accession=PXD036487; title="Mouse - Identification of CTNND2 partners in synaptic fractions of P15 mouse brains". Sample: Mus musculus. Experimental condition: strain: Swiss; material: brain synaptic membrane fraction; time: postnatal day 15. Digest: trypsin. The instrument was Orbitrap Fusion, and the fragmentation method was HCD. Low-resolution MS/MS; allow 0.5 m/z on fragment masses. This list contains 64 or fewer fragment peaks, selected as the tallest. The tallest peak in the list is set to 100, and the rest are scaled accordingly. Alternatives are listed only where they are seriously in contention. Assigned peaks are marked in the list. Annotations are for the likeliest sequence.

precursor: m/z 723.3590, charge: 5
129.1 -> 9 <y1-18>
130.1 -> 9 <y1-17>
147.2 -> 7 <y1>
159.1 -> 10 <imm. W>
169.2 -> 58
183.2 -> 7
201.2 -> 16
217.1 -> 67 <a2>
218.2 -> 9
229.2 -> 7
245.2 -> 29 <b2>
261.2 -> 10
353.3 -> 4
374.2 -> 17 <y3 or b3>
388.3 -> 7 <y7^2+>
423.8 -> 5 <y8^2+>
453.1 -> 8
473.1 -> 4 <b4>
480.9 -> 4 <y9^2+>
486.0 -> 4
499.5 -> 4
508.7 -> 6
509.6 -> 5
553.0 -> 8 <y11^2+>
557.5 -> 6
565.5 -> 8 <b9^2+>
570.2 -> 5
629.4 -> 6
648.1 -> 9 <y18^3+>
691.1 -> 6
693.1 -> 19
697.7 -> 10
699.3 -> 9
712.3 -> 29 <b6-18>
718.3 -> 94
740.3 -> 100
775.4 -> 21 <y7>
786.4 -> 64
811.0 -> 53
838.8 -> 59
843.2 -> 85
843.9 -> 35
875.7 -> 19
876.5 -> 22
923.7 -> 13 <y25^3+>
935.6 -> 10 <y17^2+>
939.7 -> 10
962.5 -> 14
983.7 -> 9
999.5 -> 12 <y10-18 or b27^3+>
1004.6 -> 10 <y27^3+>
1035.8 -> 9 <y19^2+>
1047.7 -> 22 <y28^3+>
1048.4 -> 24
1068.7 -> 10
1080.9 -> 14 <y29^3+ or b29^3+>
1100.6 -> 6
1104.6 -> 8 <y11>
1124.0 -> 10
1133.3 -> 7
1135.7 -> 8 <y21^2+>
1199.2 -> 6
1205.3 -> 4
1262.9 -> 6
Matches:
  LMEVEQDQRITAEEAISHEWISGNAASDKNIK | confident
Modifications: none; Elemental formula: C153H246N44O55S; Calculated monoisotopic mass: 3611.7526 Da; Share of listed intensity explained: 30%; Backbone bonds with an ion: 14 of 31; Protein match: CaM kinase-like vesicle-associated protein (Camkv, Q3UHL1); Species: Mus musculus; Measured neutral mass: 3611.759 Da; Order not fixed by the main ion series: L1-M2, E3-V4, Q6-D7, Q8-R9, I10-T11, A12-E13, I16-I21, S22-G23, A26-I31